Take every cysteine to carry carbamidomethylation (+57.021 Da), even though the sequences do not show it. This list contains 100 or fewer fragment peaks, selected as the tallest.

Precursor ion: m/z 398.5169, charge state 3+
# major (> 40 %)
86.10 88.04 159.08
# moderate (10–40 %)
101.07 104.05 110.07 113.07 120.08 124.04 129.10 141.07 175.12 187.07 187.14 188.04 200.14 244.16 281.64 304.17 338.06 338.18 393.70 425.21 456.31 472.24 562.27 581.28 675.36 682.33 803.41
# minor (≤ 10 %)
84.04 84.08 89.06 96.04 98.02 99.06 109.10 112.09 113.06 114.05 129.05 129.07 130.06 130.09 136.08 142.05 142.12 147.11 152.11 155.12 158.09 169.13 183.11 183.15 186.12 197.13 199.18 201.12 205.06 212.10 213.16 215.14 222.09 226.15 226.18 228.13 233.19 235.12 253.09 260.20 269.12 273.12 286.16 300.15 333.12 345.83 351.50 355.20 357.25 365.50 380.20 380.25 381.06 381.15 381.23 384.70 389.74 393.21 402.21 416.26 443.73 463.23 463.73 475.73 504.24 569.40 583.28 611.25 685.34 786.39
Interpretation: DAGM[Oxidation]QLHSYR (99%)
Mods: oxidation on M4
Mass error: -0.5 ppm
Matched intensity: 51%
Cleavages seen: 8 of 9
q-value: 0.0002
Precursor neutral mass: 1192.529 Da
Order not shown by the fragments: D1-A2
Peak annotations:
* 159.08 = a2
* 86.10 = imm L/I
* 88.04 = a1
* 562.27 = y4
* 425.21 = y3
* 175.12 = y1
* 187.07 = b2
* 675.36 = y5
* 110.07 = imm H
* 472.24 = y8-CH4SO 2+
* 393.70 = y6-NH3 2+
* 101.07 = imm Q
* 803.41 = y6
* 281.64 = y4 2+
* 338.18 = y2
* 104.05 = imm M
* 205.06 = internal GM[Oxidation]
* 504.24 = y8 2+
* 393.21 = y6-H2O 2+
* 333.12 = internal GM[Oxidation]Q
* 129.07 = internal AG
* 84.04 = imm Q-NH3
* 786.39 = y6-NH3
* 136.08 = imm Y
* 158.09 = y1-NH3
* 443.73 = y7-CH4SO 2+
* 475.73 = y7 2+
* 112.09 = imm R-NH3
* 402.21 = y6 2+

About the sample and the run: The sample comes from Sus scrofa domesticus. Heart tissue minced, Triton X-100 extraction into pellet (myofilaments) and supernatant, SDS solubilisation, FASP digestion, C18/SCX stage-tip fractionation; nanoLC-MS/MS on Q Exactive, C18 column, data-dependent acquisition, positive mode. The sample: material: heart tissue (left ventricle); treatment: control (normobaric ventilation); extract: Triton X-100 insoluble pellet (myofilaments). Enzymatic digestion was performed using trypsin. Instrument: Q Exactive (fragmentation by HCD).